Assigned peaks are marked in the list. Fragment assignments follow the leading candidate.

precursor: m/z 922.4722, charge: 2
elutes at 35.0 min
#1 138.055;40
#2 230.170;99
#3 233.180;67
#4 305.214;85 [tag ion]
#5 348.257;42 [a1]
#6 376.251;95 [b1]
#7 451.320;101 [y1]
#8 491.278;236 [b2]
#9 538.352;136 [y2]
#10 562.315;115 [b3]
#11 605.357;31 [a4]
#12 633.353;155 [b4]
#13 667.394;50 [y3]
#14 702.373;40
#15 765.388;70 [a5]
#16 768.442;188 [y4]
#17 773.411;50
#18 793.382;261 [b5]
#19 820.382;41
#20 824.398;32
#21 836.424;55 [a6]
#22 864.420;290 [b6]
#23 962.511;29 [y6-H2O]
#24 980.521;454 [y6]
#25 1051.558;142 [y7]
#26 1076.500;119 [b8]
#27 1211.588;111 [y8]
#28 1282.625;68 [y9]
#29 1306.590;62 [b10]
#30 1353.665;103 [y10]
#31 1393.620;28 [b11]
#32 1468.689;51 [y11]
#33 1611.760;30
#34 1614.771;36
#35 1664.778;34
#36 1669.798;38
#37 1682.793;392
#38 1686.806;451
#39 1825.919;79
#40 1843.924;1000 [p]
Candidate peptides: {"[+304.2071]-ADAAC[+57.0215]APDTESK[+304.2071]": "near certain"}
Molecular formula: C64[13C]14H128N16[15N]4O28S
Monoisotopic mass: 1842.9279 Da
Precursor error: +1.1 ppm
Matched intensity: 74%
Bond coverage: 10 of 11
Protein match: Diacylglycerol kinase gamma (Dgkg, P49620)
Species: Rattus norvegicus
Measured neutral mass: 1842.930 Da
Order not shown by the fragments: P7-D8

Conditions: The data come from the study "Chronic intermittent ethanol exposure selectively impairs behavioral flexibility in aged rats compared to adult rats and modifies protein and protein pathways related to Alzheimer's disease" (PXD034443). The sample was taken from Rattus norvegicus. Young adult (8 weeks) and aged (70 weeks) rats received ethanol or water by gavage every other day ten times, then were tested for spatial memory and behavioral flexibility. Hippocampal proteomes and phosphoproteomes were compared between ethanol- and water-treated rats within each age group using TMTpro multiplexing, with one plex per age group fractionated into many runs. Recorded for this sample: material: hippocampus; time: aged (70 weeks old at start); tmt mix: ethanol gavage and water gavage rats; fraction: 13. The proteins were cleaved with trypsin. MS/MS acquired on Q Exactive HF.